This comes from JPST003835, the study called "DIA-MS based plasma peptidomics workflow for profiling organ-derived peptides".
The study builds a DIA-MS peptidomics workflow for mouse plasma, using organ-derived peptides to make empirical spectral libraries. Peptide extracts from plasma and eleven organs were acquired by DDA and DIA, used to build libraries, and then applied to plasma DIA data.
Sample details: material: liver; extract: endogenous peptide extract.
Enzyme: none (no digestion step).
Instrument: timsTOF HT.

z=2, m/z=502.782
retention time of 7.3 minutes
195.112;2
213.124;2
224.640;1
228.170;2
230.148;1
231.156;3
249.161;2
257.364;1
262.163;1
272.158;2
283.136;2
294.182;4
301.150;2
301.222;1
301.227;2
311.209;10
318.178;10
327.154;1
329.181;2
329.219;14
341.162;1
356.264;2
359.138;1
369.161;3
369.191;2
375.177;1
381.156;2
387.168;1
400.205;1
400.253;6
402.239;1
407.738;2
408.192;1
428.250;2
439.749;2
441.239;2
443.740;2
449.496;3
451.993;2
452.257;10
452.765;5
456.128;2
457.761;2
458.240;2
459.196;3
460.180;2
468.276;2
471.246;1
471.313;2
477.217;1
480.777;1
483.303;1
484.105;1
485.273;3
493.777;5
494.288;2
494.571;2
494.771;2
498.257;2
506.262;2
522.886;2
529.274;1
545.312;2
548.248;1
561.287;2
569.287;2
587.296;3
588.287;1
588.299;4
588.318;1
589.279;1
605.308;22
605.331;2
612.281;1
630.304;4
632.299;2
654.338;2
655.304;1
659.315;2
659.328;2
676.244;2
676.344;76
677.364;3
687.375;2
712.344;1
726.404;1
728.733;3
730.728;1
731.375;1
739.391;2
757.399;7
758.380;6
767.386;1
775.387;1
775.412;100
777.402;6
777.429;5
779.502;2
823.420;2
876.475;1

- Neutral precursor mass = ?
  The value is 1003.549 Da, the product of (m/z − 1.00728) and 2.

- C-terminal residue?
  K (lysine).

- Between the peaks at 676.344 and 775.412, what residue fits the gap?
  Delta = 99.068; match: valine (V) (residue mass 99.068).

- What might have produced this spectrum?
  TKVATWGNK
Posterior probability: 99%
Could also be: none close

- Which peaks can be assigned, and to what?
  318.178 → y3
605.308 → y5
676.344 → y6
775.412 → y7
452.257 → y8 2+
230.148 → b2
329.219 → b3
400.253 → b4
301.150 → y3-NH3
587.296 → y5-H2O
659.315 → y6-NH3
757.399 → y7-H2O
758.380 → y7-NH3
443.740 → y8-NH3 2+
213.124 → b2-NH3
311.209 → b3-H2O
726.404 → b7-H2O
301.222 → a3
493.777 → precursor-H2O 2+
228.170 → KV internal
458.240 → VATW internal
459.196 → TWGN internal